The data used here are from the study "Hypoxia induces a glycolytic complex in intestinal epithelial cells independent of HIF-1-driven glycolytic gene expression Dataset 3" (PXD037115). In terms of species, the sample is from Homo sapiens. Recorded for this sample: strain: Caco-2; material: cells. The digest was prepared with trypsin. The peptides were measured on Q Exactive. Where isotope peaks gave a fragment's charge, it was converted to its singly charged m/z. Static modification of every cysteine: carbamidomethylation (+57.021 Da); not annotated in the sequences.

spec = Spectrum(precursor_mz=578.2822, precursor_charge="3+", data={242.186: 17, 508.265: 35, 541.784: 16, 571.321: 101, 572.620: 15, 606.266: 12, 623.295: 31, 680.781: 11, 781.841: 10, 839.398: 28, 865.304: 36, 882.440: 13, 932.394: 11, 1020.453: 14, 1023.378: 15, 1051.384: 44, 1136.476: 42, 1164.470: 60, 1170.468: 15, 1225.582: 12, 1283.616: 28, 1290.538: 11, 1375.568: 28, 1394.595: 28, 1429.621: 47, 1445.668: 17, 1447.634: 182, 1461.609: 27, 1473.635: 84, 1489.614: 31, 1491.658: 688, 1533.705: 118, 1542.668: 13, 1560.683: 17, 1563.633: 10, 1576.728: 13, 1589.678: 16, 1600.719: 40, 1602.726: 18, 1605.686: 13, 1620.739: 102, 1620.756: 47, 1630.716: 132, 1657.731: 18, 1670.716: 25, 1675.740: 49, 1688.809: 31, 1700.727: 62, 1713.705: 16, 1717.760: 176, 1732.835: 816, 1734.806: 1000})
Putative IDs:
- LKPGYLEATVDWFR with a calcium ion in place of two protons (+37.947 Da); the site is not settled - 0.30
- something else - 0.70
Identified fragments:
- 242.19: b2
- 508.27: y3
- 606.27: y4-NH3
- 623.30: y4
- 839.40: b7
- 1225.58: b11
- 1394.60: y11
- 1473.64: y12-H2O
- 1491.66: y12
- 1602.73: y13-NH3
- 1732.84: p